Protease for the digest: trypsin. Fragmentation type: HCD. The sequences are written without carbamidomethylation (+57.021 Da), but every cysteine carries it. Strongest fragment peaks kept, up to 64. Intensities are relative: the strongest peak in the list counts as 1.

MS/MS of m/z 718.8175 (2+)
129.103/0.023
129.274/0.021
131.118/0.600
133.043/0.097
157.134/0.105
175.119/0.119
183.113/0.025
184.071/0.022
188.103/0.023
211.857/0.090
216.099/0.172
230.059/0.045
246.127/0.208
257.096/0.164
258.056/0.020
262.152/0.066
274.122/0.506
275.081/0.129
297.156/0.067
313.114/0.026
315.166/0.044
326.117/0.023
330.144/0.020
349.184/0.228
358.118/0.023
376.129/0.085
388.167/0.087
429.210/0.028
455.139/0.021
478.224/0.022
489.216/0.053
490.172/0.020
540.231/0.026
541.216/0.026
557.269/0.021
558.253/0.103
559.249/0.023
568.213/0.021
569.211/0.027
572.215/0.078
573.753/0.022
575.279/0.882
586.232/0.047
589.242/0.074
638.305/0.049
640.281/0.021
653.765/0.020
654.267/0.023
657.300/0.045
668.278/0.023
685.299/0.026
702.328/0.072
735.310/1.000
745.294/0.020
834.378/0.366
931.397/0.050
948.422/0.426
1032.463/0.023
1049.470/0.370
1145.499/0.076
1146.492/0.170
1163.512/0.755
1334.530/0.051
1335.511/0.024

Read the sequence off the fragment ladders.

The precursor has m/z 718.8175 and charge 2+, which gives a neutral mass of 1435.620 Da.

y series, C-terminal residue first, counted from water plus a proton (19.018):
y1 175.119: +156.101 = R
y2 262.152: +87.033 = S
y3 349.184: +87.032 = S
y4 478.224: +129.040 = E
y5 575.279: +97.055 = P
y6 735.310: +160.031 = C(+57.02)
y7 834.378: +99.068 = V
y8 948.422: +114.044 = N
y9 1049.470: +101.048 = T
y10 1163.512: +114.042 = N
How far from the last y ion to MH+? 273.12 = a gap that fits C(+57.02) + L/I, or S + W (order open)

Beginning at a proton (1.007), read the b ions from the N-terminus:
b2 274.122: +273.115 = a gap that fits C(+57.02) + L/I, or S + W (order open)
b3 388.167: +114.045 = N
b4 489.216: +101.049 = T
b6 702.328: +213.112 = a gap that fits G + R, or N + V (order open)

What the steps support is (273.115 Da)NTNVCPESSR; they leave the rest open.

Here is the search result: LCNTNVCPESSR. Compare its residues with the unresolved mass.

LC[+57.0215] weighs 273.115, for the gap of 273.115.
Whole peptide: calculated 1435.618 Da, measured 1435.620.

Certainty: high
Labelled peaks: 735.310: y6; 575.279: y5; 1163.512: y10; 274.122: b2; 948.422: y8; 1049.470: y9; 834.378: y7; 349.184: y3; 246.127: a2; 216.099: int NT; 1146.492: y10-NH3; 275.081: int CN; 175.119: y1; 558.253: y5-NH3; 133.043: immonium C(cam); 388.167: b3; 376.129: int CNT; 1145.499: y10-H2O; 702.328: b6; 297.156: int TNV-H2O; 262.152: y2; 489.216: b4; 931.397: y8-NH3; 586.232: b5-NH3; 315.166: int TNV; 429.210: int NTNV; 685.299: b6-NH3; 358.118: int CNT-H2O; 654.267: y11-NH3^2+ 13C; 188.103: int NT-CO; 478.224: y4; 557.269: y5-H2O; 490.172: int CNTN; 330.144: int NTN; 653.765: y11-NH3^2+